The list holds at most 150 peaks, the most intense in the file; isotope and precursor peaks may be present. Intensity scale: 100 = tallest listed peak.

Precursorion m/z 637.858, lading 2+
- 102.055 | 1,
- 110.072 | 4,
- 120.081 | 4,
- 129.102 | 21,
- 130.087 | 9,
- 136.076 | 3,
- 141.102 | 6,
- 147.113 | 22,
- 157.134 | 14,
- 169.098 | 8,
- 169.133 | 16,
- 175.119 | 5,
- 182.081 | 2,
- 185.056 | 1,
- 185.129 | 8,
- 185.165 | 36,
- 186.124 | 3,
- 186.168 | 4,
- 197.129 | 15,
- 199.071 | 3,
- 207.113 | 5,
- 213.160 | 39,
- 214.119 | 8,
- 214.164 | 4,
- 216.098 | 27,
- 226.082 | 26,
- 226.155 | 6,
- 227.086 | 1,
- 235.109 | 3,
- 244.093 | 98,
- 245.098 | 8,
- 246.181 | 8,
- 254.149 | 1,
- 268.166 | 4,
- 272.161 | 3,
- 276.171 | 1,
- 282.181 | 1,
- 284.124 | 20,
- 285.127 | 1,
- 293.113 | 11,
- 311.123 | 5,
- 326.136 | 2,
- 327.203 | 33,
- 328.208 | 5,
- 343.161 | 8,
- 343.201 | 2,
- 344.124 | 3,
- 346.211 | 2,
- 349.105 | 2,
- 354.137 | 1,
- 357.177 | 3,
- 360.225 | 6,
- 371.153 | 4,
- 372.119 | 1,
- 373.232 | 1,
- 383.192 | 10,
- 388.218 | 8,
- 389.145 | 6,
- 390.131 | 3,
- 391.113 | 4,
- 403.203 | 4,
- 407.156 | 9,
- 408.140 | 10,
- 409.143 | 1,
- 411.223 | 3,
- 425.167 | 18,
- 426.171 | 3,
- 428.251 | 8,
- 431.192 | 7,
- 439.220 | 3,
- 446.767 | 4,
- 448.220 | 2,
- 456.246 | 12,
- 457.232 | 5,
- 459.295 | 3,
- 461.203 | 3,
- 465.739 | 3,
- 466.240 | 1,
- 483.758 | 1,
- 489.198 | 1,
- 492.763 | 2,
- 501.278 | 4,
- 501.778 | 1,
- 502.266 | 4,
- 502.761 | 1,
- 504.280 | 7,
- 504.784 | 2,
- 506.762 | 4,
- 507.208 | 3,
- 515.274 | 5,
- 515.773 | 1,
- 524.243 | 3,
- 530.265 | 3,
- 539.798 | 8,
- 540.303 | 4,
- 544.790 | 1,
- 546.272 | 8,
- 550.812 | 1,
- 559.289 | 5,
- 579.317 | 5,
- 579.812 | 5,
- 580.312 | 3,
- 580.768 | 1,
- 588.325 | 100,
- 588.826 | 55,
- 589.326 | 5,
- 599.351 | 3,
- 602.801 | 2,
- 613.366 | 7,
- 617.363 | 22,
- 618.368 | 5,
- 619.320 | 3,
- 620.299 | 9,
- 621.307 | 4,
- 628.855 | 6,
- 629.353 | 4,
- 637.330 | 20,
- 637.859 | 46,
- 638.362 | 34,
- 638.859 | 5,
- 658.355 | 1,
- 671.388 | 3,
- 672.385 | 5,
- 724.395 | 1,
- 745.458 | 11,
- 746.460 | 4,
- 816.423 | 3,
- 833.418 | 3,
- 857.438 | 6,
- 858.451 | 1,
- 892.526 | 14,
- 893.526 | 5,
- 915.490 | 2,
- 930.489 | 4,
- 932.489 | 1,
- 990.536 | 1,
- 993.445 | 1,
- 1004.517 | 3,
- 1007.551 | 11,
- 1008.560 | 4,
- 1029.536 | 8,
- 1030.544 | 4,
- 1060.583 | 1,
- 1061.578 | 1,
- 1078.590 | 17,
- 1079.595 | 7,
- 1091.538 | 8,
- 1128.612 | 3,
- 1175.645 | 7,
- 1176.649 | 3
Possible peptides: {"VPADFKGTVNVK": "near certain"}
PTMs: none | Formula: C58H95N15O17 | Calculated mass: 1273.7030 Da | Explained intensity: 49% | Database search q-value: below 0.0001 | Protein match: GH26 domain-containing protein (FRAAL5891, Q0RDF3) | Protein positions: 169-180 | Species: Frankia alni | Measured neutral mass: 1273.701 Da
Fragment assignments: immonium F at 120.08, y1-H2O at 129.10, y1-NH3 at 130.09, y1 at 147.11, a2 at 169.13, b2 at 197.13, y2 at 246.18, b3 at 268.17, int(PAD) at 284.12, int(PAD) isotope at 285.13, y3-NH3 at 343.20, y3 at 360.23, y7++ at 373.23, b4 at 383.19, int(PADF) at 431.19, y8++ at 446.77, int(DFKG) at 448.22, y4 at 459.30, a5 at 502.27, y9++ at 504.28, y9++ isotope at 504.78, b10-NH3++ at 506.76, b10++ at 515.27, b10++ isotope at 515.77, b5 at 530.27, y10++ at 539.80, y10++ isotope at 540.30, int(PADFK) at 559.29, y11-H2O++ at 579.32, y11-NH3++ at 579.81, y11-NH3++ isotope at 580.31, y11++ at 588.33, y11++ isotope at 588.83, y11++ 2nd isotope at 589.33, y6-H2O at 599.35, y6 at 617.36, y6 isotope at 618.37, precursor-H2O++ at 628.86, precursor-H2O++ isotope at 629.35, precursor++ at 637.86, precursor++ isotope at 638.36, precursor++ 2nd isotope at 638.86, b6 at 658.36, y7 at 745.46, y7 isotope at 746.46, b8 at 816.42, y8 at 892.53, y8 isotope at 893.53, b9 at 915.49, y9 at 1007.55, y9 isotope at 1008.56, b10 at 1029.54, b10 isotope at 1030.54, y10-H2O at 1060.58, y10-H2O isotope at 1061.58, y10 at 1078.59, y10 isotope at 1079.60, b11 at 1128.61, y11 at 1175.65, y11 isotope at 1176.65
Probably mixed in: ALSFDEPKPSGK (2+, m/z 638.33): b2 at 185.13, b3 at 272.16, y4 at 388.22, y6 at 613.37, y8 at 857.44, y10 at 1091.54

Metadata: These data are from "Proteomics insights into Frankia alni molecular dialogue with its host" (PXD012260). Source organism: Frankia alni ACN14a. Sample details: strain: ACN14a. For digestion, trypsin was used. Measured on Q Exactive.